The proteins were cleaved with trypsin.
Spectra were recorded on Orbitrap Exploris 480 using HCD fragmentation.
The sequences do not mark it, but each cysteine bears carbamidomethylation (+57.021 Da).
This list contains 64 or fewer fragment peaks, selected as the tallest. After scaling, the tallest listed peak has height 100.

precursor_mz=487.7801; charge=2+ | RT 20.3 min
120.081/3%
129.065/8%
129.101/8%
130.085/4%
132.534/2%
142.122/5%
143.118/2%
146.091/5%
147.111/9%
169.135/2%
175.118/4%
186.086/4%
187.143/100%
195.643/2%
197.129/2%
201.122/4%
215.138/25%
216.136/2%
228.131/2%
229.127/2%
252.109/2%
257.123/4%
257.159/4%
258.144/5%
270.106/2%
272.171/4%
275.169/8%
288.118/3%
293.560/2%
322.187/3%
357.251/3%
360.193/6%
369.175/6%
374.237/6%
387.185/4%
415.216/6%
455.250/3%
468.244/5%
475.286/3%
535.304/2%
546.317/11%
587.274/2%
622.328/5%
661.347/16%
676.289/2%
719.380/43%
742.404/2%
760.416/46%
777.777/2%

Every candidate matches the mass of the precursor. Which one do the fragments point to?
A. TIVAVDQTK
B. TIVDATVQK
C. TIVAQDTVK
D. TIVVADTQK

B, i.e. TIVDATVQK. Ion matches (b and y): 4 for A, 8 for B, 4 for C and 5 for D.

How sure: very strong
Peak annotations:
y1-H2O 129.10
y1-NH3 130.09
y1 147.11
a2 187.14
b2-H2O 197.13
internal-TV 201.12
b2 215.14
internal-VQ 228.13
y2-H2O 257.16
y2-NH3 258.14
internal-DAT-H2O 270.11
y2 275.17
internal-DAT 288.12
y3 374.24
internal-VDAT 387.19
y4 475.29
y5 546.32
y6 661.35
y7-H2O 742.40
y7 760.42